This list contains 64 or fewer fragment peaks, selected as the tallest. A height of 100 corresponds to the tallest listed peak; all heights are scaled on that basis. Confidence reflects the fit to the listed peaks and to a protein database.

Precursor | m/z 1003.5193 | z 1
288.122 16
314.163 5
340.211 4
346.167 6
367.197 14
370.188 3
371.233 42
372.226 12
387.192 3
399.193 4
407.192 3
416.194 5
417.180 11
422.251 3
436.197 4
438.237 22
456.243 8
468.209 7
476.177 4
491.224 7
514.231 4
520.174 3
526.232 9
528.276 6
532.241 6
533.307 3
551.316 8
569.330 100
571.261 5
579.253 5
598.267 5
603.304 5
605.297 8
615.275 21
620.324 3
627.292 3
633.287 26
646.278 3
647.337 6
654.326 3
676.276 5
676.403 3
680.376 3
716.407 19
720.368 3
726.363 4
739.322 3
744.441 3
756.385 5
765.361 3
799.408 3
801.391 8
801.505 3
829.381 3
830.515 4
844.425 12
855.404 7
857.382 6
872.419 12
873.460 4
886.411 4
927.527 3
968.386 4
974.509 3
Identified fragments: 371.233: y4; 569.330: y6; 716.407: y7; 288.122: b3; 532.241: b5; 633.287: b6; 801.391: b8; 872.419: b9; 551.316: y6-18; 514.231: b5-18; 615.275: b6-18; 605.297: a6; 844.425: a9; 367.197: internal PTPA; 438.237: internal PTPAA
Best candidate: AESFPTPAAL
Assignment confidence: 99%
Also possible: n/a
PTMs: none
Precursor mass error: +9.8 ppm
Explained intensity: 58%
Bond coverage: 6 of 9
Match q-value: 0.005
Protein's organism: Homo sapiens
Measured neutral mass: 1002.512 Da
Order not shown by the fragments: A1-S3, P7-A8

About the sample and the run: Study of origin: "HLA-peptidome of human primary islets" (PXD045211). Source species: Homo sapiens. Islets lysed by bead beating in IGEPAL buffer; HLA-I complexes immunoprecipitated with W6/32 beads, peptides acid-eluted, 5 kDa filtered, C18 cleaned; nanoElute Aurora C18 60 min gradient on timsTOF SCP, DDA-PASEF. Recorded for this sample: material: pancreatic islets; clinical group: non-diabetic donor; treatment: none (untreated); extract: HLA class I-bound peptides (W6/32 immunoprecipitation). The peptides were not produced by a protease digestion step. The data come from timsTOF SCP.